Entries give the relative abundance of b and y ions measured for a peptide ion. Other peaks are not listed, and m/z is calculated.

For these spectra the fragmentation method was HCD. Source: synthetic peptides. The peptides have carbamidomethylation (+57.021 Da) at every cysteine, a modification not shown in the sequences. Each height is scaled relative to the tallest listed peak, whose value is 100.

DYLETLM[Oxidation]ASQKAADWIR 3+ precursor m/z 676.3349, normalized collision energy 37
175.119 38 y1
279.098 100 b2
288.203 10 y2
392.182 13 b3
430.243 3 y7++
474.282 76 y3
537.788 15 y9++
573.307 14 y10++
589.309 21 y4
646.824 28 y11++
660.346 48 y5
703.366 21 y12++
731.383 73 y6
753.890 29 y13++
818.412 17 y14++
859.478 50 y7
874.954 9 y15++
987.537 32 y8
1074.569 64 y9
1145.606 64 y10
1292.642 11 y11

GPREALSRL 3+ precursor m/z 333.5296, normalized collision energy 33
132.102 5 y1
155.081 3 b2
156.095 1 b3++
220.616 2 b4++
288.203 5 y2
311.183 12 b3
375.235 100 y3
422.754 7 y7++
440.225 17 b4
471.280 8 y8++
488.319 31 y4
511.262 24 b5
559.356 5 y5
688.399 2 y6

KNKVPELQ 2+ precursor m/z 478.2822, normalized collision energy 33
147.076 100 y1
243.145 10 b2
260.160 40 y2
348.706 8 b6++
371.240 8 b3
389.203 2 y3
405.248 17 b7++
470.309 24 b4
486.256 58 y4
567.361 4 b5
585.324 6 y5
696.404 12 b6
713.419 6 y6
809.488 23 b7
827.462 11 y7

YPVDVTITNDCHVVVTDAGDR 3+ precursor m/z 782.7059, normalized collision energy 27
175.119 14 y1
261.123 45 b2
360.192 10 b3
418.204 31 y4
574.287 12 b5
614.791 33 y11++
634.279 13 y6
708.317 37 b12++
733.348 32 y7
757.851 40 b13++
779.849 24 y14++
807.385 12 b14++
832.416 58 y8
836.391 23 y15++
886.915 88 y16++
931.484 16 y9
936.449 36 y17++
993.963 100 y18++
1043.497 71 y19++
1092.024 11 y20++
1278.567 9 b11

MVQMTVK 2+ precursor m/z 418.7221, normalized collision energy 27
147.113 12 y1
231.116 24 b2
246.181 7 y2
303.668 1 y5++
347.229 14 y3
353.202 4 y6++
359.175 6 b3
478.269 21 y4
606.328 100 y5
705.396 64 y6

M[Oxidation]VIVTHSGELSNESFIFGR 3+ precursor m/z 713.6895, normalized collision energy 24
175.119 3 y1
232.140 16 y2
247.111 48 b2
360.195 35 b3
379.209 34 y3
459.264 4 b4
485.243 4 y8++
485.737 28 b9++
492.293 37 y4
528.759 3 y9++
542.279 17 b10++
585.301 5 y10++
585.795 22 b11++
639.361 36 y5
642.816 5 b12++
697.370 4 b6
707.338 31 b13++
726.393 68 y6
750.854 5 b14++
790.379 8 y14++
824.388 3 b15++
840.902 17 y15++
855.436 31 y7
880.930 3 b16++
890.437 35 y16++
946.979 100 y17++
954.464 2 b17++
969.479 34 y8
970.466 45 b9
996.513 10 y18++
1056.511 32 y9
1083.550 21 b10
1169.595 7 y10
1170.582 12 b11
1284.625 4 b12
1298.638 2 y11
1355.659 3 y12
1413.668 2 b13
1442.691 3 y13

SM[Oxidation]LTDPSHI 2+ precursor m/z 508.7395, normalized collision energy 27
132.102 2 y1
235.075 82 b2
269.161 17 y2
348.159 19 b3
356.193 3 y3
443.192 3 b8++
449.206 6 b4
453.246 55 y4
465.223 7 y8++
564.233 6 b5
568.273 20 y5
669.320 60 y6
782.404 100 y7

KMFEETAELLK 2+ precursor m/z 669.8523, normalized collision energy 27
147.113 27 y1
260.143 15 b2
260.197 19 y2
373.281 15 y3
407.211 8 b3
483.715 4 b8++
502.324 4 y4
536.254 4 b4
573.361 4 y5
665.296 4 b5
674.408 15 y6
803.451 19 y7
837.381 4 b7
932.494 23 y8
966.424 27 b8
1079.562 100 y9
1192.592 19 b10
1210.602 54 y10

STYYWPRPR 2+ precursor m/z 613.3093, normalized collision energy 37
175.119 27 y1
189.087 33 b2
263.166 27 y4++
272.172 47 y2
352.150 44 b3
356.206 28 y5++
428.273 5 y3
437.738 20 y6++
515.214 10 b4
519.269 37 y7++
525.326 100 y4
569.793 22 y8++
701.293 4 b5
711.405 46 y5
874.468 35 y6
954.447 5 b7
1037.532 16 y7
1051.500 4 b8

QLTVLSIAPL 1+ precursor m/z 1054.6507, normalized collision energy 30
229.155 63 y2
242.150 100 b2
300.192 18 y3
343.198 50 b3
442.266 58 b4
555.350 42 b5
642.382 37 b6
755.466 16 b7
826.503 16 b8
923.556 12 b9

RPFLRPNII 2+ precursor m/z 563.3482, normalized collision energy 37
132.102 13 y1
245.186 4 y2
254.161 6 b2
335.711 9 b5++
384.237 5 b6++
401.230 6 b3
441.259 9 b7++
456.282 7 y4
485.298 5 y8++
497.801 7 b8++
514.314 22 b4
612.383 7 y5
725.467 14 y6
872.535 25 y7
969.588 100 y8

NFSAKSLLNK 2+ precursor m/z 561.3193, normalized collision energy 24
147.113 18 y1
261.156 26 y2
262.119 51 b2
349.151 8 b3
374.240 7 y3
420.188 3 b4
430.764 35 y8++
487.324 4 y4
504.298 36 y9++
548.283 3 b5
574.356 26 y5
635.315 2 b6
702.451 17 y6
748.399 6 b7
773.488 25 y7
860.520 100 y8
975.526 10 b9
1007.588 3 y9

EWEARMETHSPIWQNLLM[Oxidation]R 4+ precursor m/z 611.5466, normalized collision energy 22
322.154 25 y2
395.716 8 y6++
435.238 100 y3
488.755 8 y7++
548.323 33 y4
551.921 8 b13+++
591.292 8 y14+++
632.621 17 b15+++
662.365 83 y5
670.316 17 b16+++
734.338 75 b12++
756.393 17 y12++
790.424 17 y6
827.378 42 b13++
891.407 25 b14++
948.428 42 b15++

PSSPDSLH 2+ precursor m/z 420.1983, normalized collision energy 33
156.077 100 y1
185.092 22 b2
269.161 15 y2
272.124 9 b3
284.640 6 y5++
356.193 14 y3
471.220 10 y4
568.273 42 y5
655.305 20 y6
742.337 31 y7